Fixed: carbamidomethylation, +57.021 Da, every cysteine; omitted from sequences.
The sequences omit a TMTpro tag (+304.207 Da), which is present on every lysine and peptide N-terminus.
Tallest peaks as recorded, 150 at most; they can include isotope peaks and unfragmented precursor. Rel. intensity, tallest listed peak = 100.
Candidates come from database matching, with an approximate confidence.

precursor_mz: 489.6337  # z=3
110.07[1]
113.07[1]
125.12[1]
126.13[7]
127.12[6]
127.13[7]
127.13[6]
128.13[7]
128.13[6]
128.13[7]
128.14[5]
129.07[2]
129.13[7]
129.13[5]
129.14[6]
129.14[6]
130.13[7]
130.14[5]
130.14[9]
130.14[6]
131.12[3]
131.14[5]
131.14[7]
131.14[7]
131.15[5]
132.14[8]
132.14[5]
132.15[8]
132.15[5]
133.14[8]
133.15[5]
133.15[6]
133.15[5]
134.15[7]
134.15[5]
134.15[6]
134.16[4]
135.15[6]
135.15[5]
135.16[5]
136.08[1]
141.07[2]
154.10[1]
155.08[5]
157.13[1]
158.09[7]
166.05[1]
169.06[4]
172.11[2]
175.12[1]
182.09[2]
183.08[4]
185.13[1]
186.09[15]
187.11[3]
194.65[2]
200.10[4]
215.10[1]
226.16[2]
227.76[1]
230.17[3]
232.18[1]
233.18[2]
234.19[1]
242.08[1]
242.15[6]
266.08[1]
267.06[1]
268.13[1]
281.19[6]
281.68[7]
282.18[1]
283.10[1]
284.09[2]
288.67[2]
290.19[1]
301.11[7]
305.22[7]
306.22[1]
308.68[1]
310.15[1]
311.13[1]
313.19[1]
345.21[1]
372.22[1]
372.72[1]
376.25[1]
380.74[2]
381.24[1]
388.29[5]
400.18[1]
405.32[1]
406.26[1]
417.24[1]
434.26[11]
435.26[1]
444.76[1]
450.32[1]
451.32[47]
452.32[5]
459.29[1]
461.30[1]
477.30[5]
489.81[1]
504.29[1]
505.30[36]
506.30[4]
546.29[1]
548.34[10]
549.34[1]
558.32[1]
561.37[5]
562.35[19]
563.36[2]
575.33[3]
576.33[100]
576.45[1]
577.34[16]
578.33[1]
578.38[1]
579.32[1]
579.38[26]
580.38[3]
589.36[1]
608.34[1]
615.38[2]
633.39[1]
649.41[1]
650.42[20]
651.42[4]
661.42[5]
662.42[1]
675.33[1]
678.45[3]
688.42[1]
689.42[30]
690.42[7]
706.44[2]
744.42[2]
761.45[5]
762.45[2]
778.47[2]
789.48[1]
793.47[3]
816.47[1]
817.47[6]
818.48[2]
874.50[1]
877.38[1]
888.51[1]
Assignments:
451.32 y1+
226.16 y1++
579.38 y2+
290.19 y2++
650.42 y3+
778.47 y4+
434.26 b1+
505.30 b2+
576.33 b3+
689.42 b4+
817.47 b5+
888.51 b6+
561.37 y2-H2O+
562.35 y2-NH3+
281.68 y2-NH3++
633.39 y3-NH3+
761.45 y4-NH3+
558.32 b3-H2O+
406.26 a1+
477.30 a2+
548.34 a3+
661.42 a4+
789.48 a5+
157.13 int. AL-CO
172.11 int. QA-CO
185.13 int. AL
200.10 int. QA
242.15 int. LQ
313.19 int. ALQ
305.22 intact tag
126.13 tag reporter
127.12 tag reporter
127.13 tag reporter
127.13 tag reporter
128.13 tag reporter
128.13 tag reporter
128.13 tag reporter
128.14 tag reporter
129.13 tag reporter
129.13 tag reporter
129.14 tag reporter
129.14 tag reporter
130.13 tag reporter
130.14 tag reporter
130.14 tag reporter
130.14 tag reporter
131.14 tag reporter
131.14 tag reporter
131.14 tag reporter
131.15 tag reporter
132.14 tag reporter
132.14 tag reporter
132.15 tag reporter
132.15 tag reporter
133.14 tag reporter
133.15 tag reporter
133.15 tag reporter
133.15 tag reporter
134.15 tag reporter
134.15 tag reporter
134.15 tag reporter
134.16 tag reporter
135.15 tag reporter
135.15 tag reporter
135.16 tag reporter
282.18 y2-NH3++ isotope
306.22 intact tag isotope
435.26 b1+ isotope
452.32 y1+ isotope
506.30 b2+ isotope
549.34 a3+ isotope
563.36 y2-NH3+ isotope
577.34 b3+ isotope
580.38 y2+ isotope
651.42 y3+ isotope
662.42 a4+ isotope
690.42 b4+ isotope
762.45 y4-NH3+ isotope
818.48 b5+ isotope
Sequences that fit:
#1 EAALQAQK (high, 99%)
Modifications: only the fixed ones
Elemental formula: C52[13C]14H113N13[15N]4O19
Monoisotopic mass: 1465.8750 Da
Precursor error: +2.9 ppm
Matched intensity: 83%
Cleavages seen: 7 of 7
Protein's organism: Homo sapiens

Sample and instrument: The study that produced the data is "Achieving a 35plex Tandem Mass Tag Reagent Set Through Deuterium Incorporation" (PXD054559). Sample: Homo sapiens. The sample: material: cells. Enzymatic digestion was performed using trypsin. MS2 fragmentation method: HCD.